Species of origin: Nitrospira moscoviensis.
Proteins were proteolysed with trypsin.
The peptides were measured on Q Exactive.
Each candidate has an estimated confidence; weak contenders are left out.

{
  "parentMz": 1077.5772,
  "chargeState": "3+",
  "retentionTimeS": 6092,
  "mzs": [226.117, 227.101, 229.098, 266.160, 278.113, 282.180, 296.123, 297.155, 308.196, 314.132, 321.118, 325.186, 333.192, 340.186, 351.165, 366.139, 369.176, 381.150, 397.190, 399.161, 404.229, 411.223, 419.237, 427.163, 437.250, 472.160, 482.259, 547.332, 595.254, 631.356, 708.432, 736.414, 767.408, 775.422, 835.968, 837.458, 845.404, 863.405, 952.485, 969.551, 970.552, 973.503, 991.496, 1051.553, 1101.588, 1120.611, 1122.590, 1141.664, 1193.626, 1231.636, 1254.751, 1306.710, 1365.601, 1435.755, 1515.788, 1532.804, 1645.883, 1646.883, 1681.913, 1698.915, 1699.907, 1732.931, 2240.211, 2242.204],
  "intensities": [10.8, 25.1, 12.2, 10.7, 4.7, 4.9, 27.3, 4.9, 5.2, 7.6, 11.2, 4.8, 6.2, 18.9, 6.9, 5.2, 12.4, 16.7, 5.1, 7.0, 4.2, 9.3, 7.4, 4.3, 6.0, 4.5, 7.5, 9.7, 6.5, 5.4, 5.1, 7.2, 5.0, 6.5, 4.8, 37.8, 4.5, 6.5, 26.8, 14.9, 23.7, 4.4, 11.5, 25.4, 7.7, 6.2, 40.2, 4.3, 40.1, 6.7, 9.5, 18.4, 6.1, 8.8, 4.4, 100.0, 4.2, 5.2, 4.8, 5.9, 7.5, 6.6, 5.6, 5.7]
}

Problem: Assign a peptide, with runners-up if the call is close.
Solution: ESPMPAIHKPPISLSLPELAAVDTWLYVR (firm)

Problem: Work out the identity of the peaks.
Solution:
- 1532.804: y13
- 1122.590: y9
- 1193.626: y10
- 837.458: y6
- 296.123: b3-H2O
- 952.485: y7
- 1051.553: y8
- 227.101: PE internal
- 340.186: LPE internal
- 1306.710: y11
- 229.098: PM internal
- 991.496: b9
- 266.160: HK internal
- 547.332: PAIHK internal
- 411.223: PELA internal
- 1435.755: y12
- 314.132: b3
- 1699.907: b16 13C
- 482.259: PELAA internal
- 419.237: y6^2+
- 736.414: y5
- 1732.931: y15
- 595.254: b6-H2O
- 863.405: b8
- 1120.611: y20^2+
- 437.250: y3
- 1698.915: b16
- 2240.211: y20
- 1646.883: y14 13C
- 308.196: PPI internal
- 397.190: PMPA internal
- 282.180: PAI internal
- 845.404: b8-H2O
- 1515.788: y13-NH3
- 427.163: b4-H2O
- 1645.883: y14

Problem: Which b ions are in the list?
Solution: b3, b8, b9 and b16.

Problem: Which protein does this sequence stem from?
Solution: Putative dihem cytochrome c (NITMOv2_3642, A0A0K2GGR8), residues 254 to 282.

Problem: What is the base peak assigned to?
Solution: The peak at m/z 1532.804 belongs to y13, i.e. the last 13 residues (PELAAVDTWLYVR), charge 1+.